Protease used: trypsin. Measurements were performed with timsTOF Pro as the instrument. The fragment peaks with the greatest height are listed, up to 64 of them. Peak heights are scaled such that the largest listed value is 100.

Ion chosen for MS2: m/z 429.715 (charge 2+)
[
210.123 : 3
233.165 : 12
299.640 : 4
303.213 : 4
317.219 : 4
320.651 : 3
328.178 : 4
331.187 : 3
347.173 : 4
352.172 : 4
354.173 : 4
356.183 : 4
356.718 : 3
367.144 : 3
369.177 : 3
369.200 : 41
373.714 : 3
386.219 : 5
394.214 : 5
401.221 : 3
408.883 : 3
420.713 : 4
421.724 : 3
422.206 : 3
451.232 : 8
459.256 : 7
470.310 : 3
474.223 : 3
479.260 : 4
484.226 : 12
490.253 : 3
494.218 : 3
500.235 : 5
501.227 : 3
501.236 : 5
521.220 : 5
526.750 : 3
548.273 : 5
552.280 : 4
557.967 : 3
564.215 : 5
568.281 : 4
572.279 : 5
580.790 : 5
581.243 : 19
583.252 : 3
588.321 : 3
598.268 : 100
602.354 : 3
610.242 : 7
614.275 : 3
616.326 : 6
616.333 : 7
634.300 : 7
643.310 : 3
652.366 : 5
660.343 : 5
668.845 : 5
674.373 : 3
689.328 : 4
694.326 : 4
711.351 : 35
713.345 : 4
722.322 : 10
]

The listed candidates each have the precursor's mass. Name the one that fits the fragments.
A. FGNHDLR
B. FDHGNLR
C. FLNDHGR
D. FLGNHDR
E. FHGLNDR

Which one? C, FLNDHGR. b and y ions that find a matching peak: 2 for A, 2 for B, 6 for C, 4 for D and 2 for E.

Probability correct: 0.95
Assignments:
369.200 y(3)
484.226 y(4)
598.268 y(5)
299.640 y(5)²⁺
711.351 y(6)
356.183 y(6)²⁺
352.172 y(3)-NH3
581.243 y(5)-NH3
694.326 y(6)-NH3
347.173 y(6)-H2O²⁺
233.165 a(2)
420.713 precursor-H2O²⁺